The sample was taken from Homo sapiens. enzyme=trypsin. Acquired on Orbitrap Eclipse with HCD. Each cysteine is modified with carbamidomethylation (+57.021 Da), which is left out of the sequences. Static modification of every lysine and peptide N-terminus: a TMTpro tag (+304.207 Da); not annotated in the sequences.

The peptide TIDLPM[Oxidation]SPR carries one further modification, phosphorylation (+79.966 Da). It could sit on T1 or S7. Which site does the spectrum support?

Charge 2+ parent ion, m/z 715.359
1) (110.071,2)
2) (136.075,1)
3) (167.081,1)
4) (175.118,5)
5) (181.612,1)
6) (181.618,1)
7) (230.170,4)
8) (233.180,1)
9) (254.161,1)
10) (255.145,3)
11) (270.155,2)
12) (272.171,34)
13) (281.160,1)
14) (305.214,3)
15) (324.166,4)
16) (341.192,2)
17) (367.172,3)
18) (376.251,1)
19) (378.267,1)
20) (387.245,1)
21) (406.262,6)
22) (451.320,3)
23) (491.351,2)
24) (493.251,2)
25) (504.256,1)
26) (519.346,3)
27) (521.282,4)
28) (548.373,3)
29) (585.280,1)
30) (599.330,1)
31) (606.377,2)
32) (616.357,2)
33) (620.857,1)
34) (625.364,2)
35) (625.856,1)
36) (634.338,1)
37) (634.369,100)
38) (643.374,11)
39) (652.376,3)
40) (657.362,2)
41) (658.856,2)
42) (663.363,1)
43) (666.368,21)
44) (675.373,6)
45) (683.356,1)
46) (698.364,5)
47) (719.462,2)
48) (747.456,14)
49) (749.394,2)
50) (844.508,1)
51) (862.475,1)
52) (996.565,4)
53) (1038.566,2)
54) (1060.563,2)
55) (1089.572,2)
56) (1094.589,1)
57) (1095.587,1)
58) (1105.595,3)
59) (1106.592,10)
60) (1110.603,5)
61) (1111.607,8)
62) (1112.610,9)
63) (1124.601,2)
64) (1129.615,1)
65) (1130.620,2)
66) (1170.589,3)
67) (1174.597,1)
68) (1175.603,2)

The fragment evidence, b1 at 406.262, b3 at 634.369 and b4 at 747.456, agrees with S7 but not with T1. The modification sits at S7, so the peptide is TIDLPM[Oxidation]S[Phospho]PR.

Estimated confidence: 0.99
Peak identities:
175.118	y1
254.161	y2-H2O
255.145	y2-NH3
272.171	y2
305.214	whole tag
341.192	y3-H3PO4
378.267	a1
406.262	b1
491.351	a2
519.346	b2
585.280	y5-H3PO4
606.377	a3
616.357	b3-H2O
634.369	b3
666.368	p-H3PO4^2
683.356	p-CH4SO^2
698.364	y6-H3PO4
719.462	a4
747.456	b4
844.508	b5
1060.563	b7-H3PO4